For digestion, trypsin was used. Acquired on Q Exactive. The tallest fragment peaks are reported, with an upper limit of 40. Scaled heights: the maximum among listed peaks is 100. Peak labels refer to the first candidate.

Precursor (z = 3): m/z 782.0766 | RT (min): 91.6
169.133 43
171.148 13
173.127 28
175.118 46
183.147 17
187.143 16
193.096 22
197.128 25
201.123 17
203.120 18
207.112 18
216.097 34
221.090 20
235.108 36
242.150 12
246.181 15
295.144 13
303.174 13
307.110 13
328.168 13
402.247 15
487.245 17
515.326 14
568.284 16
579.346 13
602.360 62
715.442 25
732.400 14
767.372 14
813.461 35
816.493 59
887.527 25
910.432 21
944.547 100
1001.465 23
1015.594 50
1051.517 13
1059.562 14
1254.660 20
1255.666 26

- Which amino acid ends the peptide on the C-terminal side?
  That is arginine (R).

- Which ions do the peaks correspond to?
  175.118	y1 +R
303.174	y2 +Q
402.247	y3 +V
515.326	y4 +L
602.360	y5 +S
715.442	y6 +I
816.493	y7 +T
887.527	y8 +A
944.547	y9 +G
1015.594	y10 +A
767.372	b6
1001.465	b8 +YA
173.127	internal-LS-CO
201.123	internal-LS
207.112	internal-YA-CO
216.097	internal-SQ
235.108	internal-YA

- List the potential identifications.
  YNKDFVYALSQAGATISLVQR, probability 99%

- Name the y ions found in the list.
  y1, y2, y3, y4, y5, y6, y7, y8, y9 and y10.

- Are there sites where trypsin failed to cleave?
  The missed-cleavage count is 1, with no cut after K3.